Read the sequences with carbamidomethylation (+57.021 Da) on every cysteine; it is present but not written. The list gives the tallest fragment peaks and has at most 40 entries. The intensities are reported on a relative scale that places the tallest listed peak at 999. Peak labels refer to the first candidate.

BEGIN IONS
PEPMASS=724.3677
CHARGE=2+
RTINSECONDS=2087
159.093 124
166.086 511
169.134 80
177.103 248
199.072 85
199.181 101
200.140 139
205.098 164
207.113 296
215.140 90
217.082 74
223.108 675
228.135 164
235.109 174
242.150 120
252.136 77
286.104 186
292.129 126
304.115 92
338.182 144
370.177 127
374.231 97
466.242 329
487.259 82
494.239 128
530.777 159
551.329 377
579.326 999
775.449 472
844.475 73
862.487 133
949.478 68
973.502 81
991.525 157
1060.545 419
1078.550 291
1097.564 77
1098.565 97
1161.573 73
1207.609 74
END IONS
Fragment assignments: 166.086 y1 +F | 223.108 y2 +G | 370.177 y3 +F | 242.150 b2 +IQ | 466.242 b4 +SH | 579.326 b5 +L | 775.449 b7 +PV | 862.487 b8 +S | 991.525 b9 +E | 1078.550 b10 +S | 205.098 y2-H2O | 844.475 b8-H2O | 487.259 b9-H2O^2 | 1060.545 b10-H2O | 530.777 b10-H2O^2 | 1207.609 b11-H2O | 551.329 a5 | 199.072 SE-H2O internal | 207.113 SF-CO internal | 217.082 SE internal | 235.109 SF internal | 286.104 SES-H2O internal | 292.129 SFG internal | 304.115 SES internal | 338.182 SHL internal
Peptide call: IQSHLPVSESFGF, 99%
Modifications: none | Error: +4.5 ppm | Intensity explained: 79% | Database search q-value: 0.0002 | Measured neutral mass: 1446.721 Da | Termini: one end was not made by the enzyme | Stretches of unproven order: I1-Q2, S3-H4, P6-V7

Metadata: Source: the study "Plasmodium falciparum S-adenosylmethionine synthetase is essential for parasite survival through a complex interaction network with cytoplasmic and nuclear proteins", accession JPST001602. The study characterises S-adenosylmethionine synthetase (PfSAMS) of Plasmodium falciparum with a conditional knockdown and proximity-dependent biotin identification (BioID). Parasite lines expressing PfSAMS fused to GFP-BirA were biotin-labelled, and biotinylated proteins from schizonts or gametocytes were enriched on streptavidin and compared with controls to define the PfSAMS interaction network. Sample details: organism: Plasmodium falciparum; strain: NF54; extract: streptavidin pull-down of biotinylated proteins; method: nanoLC-MS/MS Orbitrap Exploris 480 DDA positive mode. Digestion of the proteins employed trypsin. MS2 fragmentation method: HCD.